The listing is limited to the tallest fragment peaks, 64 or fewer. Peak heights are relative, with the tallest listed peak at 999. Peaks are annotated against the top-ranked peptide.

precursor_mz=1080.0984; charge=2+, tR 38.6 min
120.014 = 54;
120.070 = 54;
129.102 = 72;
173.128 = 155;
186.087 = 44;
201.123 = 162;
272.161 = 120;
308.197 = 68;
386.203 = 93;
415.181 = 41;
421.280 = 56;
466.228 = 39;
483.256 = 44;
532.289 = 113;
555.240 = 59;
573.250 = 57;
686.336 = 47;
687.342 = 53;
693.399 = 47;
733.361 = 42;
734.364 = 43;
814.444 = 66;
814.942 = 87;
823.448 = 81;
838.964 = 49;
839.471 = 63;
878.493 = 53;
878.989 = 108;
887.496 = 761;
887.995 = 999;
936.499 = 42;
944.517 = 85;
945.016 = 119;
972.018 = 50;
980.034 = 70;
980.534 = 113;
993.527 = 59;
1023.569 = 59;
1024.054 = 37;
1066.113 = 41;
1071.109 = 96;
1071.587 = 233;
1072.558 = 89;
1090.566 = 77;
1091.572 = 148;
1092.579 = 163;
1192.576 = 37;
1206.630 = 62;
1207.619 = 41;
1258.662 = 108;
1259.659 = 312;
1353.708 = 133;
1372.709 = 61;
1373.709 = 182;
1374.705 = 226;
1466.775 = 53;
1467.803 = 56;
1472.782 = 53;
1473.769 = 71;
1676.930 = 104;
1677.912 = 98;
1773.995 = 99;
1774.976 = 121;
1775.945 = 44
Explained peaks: y1-H2O+ at 129.10 | a2+ at 173.13 | b2+ at 201.12 | b3+ at 272.16 | int. PPL at 308.20 | b4+ at 386.20 | int. PPLI at 421.28 | b5-NH3+ at 466.23 | b5+ at 483.26 | b7+ at 693.40 | y13++ at 838.96 | y13++ iso1 at 839.47 | y14-H2O++ at 878.49 | y14-NH3++ at 878.99 | y14++ at 887.50 | y14++ iso1 at 888.00 | y15++ at 944.52 | y15++ iso1 at 945.02 | y16++ at 980.03 | y16++ iso1 at 980.53 | y7+ at 993.53 | prec-NH3++ at 1071.59 | y9+ at 1206.63 | y10+ at 1353.71 | b13+ at 1466.78 | y13+ at 1676.93 | y14+ at 1774.00
Shortlist:
#1 TVANPPLIFNVNWFRKDK (high, 99%)
Error: +6.3 ppm | Matched intensity: 57% | Backbone bonds with an ion: 9 of 17 | Protein: Phosphoenolpyruvate carboxykinase [GTP] (pckG, B2URF0) | Position in protein: 491-508 | Precursor neutral mass: 2158.182 Da | Order not shown by the fragments: T1-V2, P6-L7, N10-V11, N12-W13, F14-K18
Apparently also in the isolation window: SALEGDLVNPAPFISNPPYR (2+), giving y4+ at 532.29 | b6+ at 573.25 | b7+ at 686.34 | y6+ at 733.36 | y9+ at 1090.57 | y11+ at 1258.66 | y12+ at 1372.71

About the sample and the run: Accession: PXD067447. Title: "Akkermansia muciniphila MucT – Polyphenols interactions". Organism of origin: Akkermansia muciniphila ATCC BAA-835. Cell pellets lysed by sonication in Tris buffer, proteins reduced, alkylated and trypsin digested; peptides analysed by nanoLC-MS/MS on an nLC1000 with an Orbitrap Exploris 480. Experimental condition: strain: MucT (ATCC BAA-835); material: cells; medium: basal medium; treatment: vehicle control; time: 12 h. Proteins were proteolysed with trypsin. Recorded with HCD fragmentation (instrument: Orbitrap Exploris 480).